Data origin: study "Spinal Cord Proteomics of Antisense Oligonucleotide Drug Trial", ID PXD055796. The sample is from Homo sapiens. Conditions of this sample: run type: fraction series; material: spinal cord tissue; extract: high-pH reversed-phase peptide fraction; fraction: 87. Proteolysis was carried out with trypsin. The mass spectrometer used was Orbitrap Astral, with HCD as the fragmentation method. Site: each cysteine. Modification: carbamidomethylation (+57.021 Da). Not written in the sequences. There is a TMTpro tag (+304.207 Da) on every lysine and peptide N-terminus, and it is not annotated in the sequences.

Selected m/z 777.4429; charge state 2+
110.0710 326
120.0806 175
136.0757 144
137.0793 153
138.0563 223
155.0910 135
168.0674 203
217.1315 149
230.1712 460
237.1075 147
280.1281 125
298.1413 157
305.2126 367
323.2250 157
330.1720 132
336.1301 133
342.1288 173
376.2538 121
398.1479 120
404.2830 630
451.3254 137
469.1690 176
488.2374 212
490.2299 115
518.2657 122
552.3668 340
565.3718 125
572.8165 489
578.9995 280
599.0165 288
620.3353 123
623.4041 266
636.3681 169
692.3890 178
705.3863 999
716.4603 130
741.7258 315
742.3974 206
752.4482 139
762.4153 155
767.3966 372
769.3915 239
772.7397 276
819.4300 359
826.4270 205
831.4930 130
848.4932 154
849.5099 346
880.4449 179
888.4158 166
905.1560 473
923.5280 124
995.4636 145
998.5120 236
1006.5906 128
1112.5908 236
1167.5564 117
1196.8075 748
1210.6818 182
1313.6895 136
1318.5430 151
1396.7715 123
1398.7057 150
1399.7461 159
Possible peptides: {"VWDPEATK": "99%"}
Chemical formula: C59[13C]14H114N12[15N]4O20
Monoisotopic mass: 1552.8746 Da
Precursor mass error: -2.2 ppm
Intensity explained: 26%
Bonds covered: 6 of 7
Protein: Dihydropyrimidinase-related protein 5 (DPYSL5, Q9BPU6)
Taxon: Homo sapiens
Specificity: one end was not made by the enzyme
Peak labels:
y1	451.3254
y2	552.3668
y3	623.4041
y4	752.4482
y5	849.5099
b1	404.2830
b3	705.3863
y5-H2O	831.4930
int. PEA-H2O	280.1281
int. PEA	298.1413
int. DPE	342.1288
intact tag	305.2126